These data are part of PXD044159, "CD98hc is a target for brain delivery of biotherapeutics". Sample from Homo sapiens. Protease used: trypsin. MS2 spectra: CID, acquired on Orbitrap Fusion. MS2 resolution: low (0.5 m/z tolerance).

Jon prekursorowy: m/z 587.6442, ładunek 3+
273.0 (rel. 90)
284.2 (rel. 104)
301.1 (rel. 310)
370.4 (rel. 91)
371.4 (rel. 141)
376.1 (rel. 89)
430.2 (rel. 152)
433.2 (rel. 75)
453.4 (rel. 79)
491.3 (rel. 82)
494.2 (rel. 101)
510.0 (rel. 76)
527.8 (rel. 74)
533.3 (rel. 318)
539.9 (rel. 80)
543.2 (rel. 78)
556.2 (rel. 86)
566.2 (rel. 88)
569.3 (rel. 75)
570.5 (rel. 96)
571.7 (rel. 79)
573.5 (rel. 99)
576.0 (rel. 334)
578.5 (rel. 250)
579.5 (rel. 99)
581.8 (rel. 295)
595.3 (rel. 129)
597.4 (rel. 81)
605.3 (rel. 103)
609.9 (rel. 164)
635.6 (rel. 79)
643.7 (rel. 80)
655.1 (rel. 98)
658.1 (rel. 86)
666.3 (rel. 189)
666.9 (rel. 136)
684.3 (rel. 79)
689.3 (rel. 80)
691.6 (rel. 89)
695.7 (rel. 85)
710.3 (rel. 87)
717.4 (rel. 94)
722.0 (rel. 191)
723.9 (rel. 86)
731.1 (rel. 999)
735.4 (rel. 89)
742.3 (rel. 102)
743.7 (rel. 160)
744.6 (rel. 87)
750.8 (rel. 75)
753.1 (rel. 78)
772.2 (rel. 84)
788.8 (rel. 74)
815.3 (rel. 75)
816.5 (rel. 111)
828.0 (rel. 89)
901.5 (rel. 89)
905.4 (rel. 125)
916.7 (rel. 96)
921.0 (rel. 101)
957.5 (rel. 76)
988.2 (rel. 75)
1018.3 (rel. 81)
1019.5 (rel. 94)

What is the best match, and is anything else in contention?
  YHEISIIYHNDK(tmt) (very strong, 99%)

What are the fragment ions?
a2 273.0; b2 301.1; y1 376.1; b3 430.2; y5++ 453.4; y2 491.3; y6++ 510.0; y11+++ 533.3; b4 543.2; y7++ 566.2; p-H2O+++ 581.8; y3 605.3; y8++ 609.9; y9++ 666.9; b11-H2O++ 684.3; y10++ 731.1; y4 742.3; y5 905.4; b8 1019.5

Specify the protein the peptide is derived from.
Laminin subunit alpha-4 (LAMA4, Q16363), residues 1136 to 1147.

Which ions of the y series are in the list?
y1, y2, y3, y4, y5, y6, y7, y8, y9, y10 and y11.

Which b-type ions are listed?
b2, b3, b4 and b8.